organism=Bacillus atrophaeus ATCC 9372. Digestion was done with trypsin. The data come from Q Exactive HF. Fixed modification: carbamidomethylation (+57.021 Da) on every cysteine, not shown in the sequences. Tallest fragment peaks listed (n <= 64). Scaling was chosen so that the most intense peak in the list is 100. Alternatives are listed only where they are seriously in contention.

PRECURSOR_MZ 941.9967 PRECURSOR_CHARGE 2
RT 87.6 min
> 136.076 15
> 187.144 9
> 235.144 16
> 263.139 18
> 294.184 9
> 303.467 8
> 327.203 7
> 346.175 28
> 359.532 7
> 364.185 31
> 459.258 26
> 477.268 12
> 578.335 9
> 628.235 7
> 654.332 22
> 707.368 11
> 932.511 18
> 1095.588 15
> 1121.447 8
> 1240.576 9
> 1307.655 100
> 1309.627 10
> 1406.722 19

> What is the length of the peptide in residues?
Its length is 16 residues.

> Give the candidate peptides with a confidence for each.
YVTIVPDYPKEGVQFK
Match confidence: fairly high, 90%
Other contenders: nothing close

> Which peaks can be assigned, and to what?
294.184 (y2), 578.335 (y5), 707.368 (y6), 932.511 (y8), 1095.588 (y9), 1307.655 (y11), 654.332 (y11 2+), 1406.722 (y12), 263.139 (b2), 364.185 (b3), 477.268 (b4), 346.175 (b3-H2O), 459.258 (b4-H2O), 235.144 (a2), 136.076 (immonium Y)

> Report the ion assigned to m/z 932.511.
The peak at m/z 932.511 comes from y8, that is, the last 8 residues (PKEGVQFK), charge 1+.

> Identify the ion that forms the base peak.
m/z 1307.655 corresponds to y11, i.e. the last 11 residues (PDYPKEGVQFK), charge 1+.

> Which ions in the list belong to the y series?
y2, y5, y6, y8, y9, y11 and y12.

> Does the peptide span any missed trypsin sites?
1 missed, following K10.